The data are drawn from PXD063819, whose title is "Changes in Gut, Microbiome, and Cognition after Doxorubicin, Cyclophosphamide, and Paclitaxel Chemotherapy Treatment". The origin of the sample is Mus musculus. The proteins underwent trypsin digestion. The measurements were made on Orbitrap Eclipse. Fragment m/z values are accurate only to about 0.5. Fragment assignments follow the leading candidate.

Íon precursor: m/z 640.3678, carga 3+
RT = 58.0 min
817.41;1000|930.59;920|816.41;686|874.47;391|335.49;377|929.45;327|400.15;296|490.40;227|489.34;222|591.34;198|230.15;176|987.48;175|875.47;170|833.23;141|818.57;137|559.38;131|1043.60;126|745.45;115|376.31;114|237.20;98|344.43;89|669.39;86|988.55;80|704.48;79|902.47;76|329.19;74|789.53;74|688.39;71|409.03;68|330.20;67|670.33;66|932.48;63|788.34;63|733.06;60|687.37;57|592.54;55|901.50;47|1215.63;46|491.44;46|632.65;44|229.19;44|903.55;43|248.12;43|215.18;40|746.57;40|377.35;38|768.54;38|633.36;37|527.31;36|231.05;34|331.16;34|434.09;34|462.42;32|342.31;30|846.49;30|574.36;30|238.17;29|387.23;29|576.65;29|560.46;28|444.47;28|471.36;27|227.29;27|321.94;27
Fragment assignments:
- 376.31: y(1)
- 490.40: y(2)
- 591.34: y(3)
- 704.48: y(4)
- 444.47: b(2)
- 559.38: b(3)
- 745.45: b(4)
- 874.47: b(5)
- 987.48: b(6)
- 1215.63: b(8)
- 574.36: y(3)-NH3
- 816.41: y(5)-NH3
- 846.49: a(5)
- 377.35: y(1) M+1
- 491.44: y(2) M+1
- 560.46: b(3) M+1
- 592.54: y(3) M+1
- 746.57: b(4) M+1
- 875.47: b(5) M+1
- 988.55: b(6) M+1
Hits: {"[TMT6plex]-TLDWEIVELTNK[TMT6plex]": "99%"}
Modified residues: a TMT 6/10/11-plex tag on the N-terminus and a TMT 6/10/11-plex tag on K12 | Precursor mass error: -0.1 ppm | Explained intensity: 33% | Bonds covered: 9 of 11 | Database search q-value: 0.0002 | Taxon: Mus musculus | Measured neutral mass: 1918.082 Da